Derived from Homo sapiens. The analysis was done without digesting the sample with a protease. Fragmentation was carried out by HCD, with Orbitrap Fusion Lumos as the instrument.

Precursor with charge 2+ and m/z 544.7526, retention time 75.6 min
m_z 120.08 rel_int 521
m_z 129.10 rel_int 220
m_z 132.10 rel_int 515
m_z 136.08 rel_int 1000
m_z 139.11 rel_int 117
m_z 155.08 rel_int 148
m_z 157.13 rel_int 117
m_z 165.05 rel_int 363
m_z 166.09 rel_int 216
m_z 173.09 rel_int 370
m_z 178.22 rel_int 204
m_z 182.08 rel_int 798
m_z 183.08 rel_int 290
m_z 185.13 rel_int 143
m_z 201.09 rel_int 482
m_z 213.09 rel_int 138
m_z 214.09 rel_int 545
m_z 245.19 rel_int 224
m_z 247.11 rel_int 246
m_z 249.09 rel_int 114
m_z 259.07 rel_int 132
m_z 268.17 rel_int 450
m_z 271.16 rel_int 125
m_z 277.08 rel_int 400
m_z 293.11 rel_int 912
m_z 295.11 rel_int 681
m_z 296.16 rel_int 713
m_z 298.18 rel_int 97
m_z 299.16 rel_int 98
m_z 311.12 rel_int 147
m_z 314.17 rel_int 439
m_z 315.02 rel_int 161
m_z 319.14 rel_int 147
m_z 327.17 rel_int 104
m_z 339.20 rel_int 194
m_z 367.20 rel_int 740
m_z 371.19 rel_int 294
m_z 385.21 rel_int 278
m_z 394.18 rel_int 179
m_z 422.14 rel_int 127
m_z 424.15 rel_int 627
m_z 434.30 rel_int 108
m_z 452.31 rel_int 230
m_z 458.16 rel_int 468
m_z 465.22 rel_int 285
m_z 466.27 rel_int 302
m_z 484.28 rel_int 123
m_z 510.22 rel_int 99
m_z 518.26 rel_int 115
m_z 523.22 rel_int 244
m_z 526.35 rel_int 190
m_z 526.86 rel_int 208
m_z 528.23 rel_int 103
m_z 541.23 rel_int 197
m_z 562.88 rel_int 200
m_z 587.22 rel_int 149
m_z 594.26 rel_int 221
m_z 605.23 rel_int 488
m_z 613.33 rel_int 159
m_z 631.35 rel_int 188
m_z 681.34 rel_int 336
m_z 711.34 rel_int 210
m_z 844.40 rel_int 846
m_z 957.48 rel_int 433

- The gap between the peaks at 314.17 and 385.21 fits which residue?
  The observed gap, 71.04, agrees with the residue mass of alanine (A), 71.04.

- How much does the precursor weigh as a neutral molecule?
  1087.491 Da [(m/z − 1.00728) × 2].

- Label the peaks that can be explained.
  m/z 182.08: y1
m/z 311.12: y2
m/z 458.16: y3
m/z 605.23: y4
m/z 201.09: b2
m/z 314.17: b3
m/z 385.21: b4
m/z 484.28: b5
m/z 631.35: b6
m/z 293.11: y2-H2O
m/z 541.23: y4-CH4SO
m/z 587.22: y4-H2O
m/z 711.34: y6-CH4SO
m/z 183.08: b2-H2O
m/z 296.16: b3-H2O
m/z 367.20: b4-H2O
m/z 466.27: b5-H2O
m/z 613.33: b6-H2O
m/z 173.09: a2
m/z 157.13: AI-CO internal
m/z 185.13: AI internal
m/z 249.09: M[Oxidation]E-CO internal
m/z 259.07: M[Oxidation]E-H2O internal
m/z 277.08: M[Oxidation]E internal
m/z 295.11: FM[Oxidation] internal
m/z 394.18: VFM[Oxidation] internal
m/z 424.15: FM[Oxidation]E internal
m/z 465.22: AVFM[Oxidation] internal
m/z 523.22: VFM[Oxidation]E internal
m/z 120.08: immonium F
m/z 136.08: immonium Y

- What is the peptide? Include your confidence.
  EAIAVFM[Oxidation]EY
ID confidence: 99%

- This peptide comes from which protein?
  Guanylate-binding protein 7 (GBP7, Q8N8V2), residues 362 to 370.

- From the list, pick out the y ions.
  y1, y2, y3 and y4.

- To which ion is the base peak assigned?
  What appears at m/z 136.08 is immonium Y, namely the immonium ion of tyrosine.

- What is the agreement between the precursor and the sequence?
  A theoretical m/z of 544.7521 puts the error at +1.0 ppm.